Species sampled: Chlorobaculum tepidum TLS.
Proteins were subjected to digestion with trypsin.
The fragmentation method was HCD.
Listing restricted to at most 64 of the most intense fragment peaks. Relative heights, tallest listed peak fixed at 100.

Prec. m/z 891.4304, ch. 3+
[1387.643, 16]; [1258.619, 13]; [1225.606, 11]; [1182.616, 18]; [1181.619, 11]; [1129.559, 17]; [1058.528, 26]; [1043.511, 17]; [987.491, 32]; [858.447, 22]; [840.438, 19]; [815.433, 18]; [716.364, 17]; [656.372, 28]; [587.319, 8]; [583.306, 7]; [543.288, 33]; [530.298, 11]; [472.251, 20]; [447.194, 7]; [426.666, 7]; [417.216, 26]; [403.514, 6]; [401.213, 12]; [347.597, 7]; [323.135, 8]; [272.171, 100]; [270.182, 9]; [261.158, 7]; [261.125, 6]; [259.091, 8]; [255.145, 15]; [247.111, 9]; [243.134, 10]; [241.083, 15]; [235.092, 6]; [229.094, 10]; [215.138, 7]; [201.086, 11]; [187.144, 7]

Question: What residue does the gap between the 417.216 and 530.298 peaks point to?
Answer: Gap: 113.082 | Match: leucine or isoleucine (L/I) | Residue mass: 113.084

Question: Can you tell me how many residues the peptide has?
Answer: The peptide is 25 residues long.

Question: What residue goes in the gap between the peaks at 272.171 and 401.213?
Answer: The two peaks differ by 129.042; this matches glutamate (E), residue mass 129.043.

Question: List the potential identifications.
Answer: AVVM[Oxidation]IGEVGGNLEEEAAEW[Oxidation]LAAEPR - 90%

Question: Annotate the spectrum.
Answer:
int(EA): 201.086
int(LE-CO): 215.138
int(GGN): 229.094
int(EE-H2O): 241.083
int(LE): 243.134
int(VM[Oxidation]): 247.111
y2-NH3: 255.145
int(EE): 259.091
int(M[Oxidation]I): 261.125
b3: 270.182
y2: 272.171
y3: 401.213
b4: 417.216
int(M[Oxidation]IGE): 447.194
y4: 472.251
b5: 530.298
y5: 543.288
b6: 587.319
y6: 656.372
b7: 716.364
b8: 815.433
y7-H2O: 840.438
y7: 858.447
y8: 987.491
b11: 1043.511
y9: 1058.528
y10: 1129.559
y11: 1258.619
y12: 1387.643

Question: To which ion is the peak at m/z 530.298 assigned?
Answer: The peak at m/z 530.298 comes from b5, that is, the first 5 residues (AVVMI), charge 1+.

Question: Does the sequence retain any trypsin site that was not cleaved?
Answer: The peptide contains none.

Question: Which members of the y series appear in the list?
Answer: y2, y3, y4, y5, y6, y7, y8, y9, y10, y11 and y12.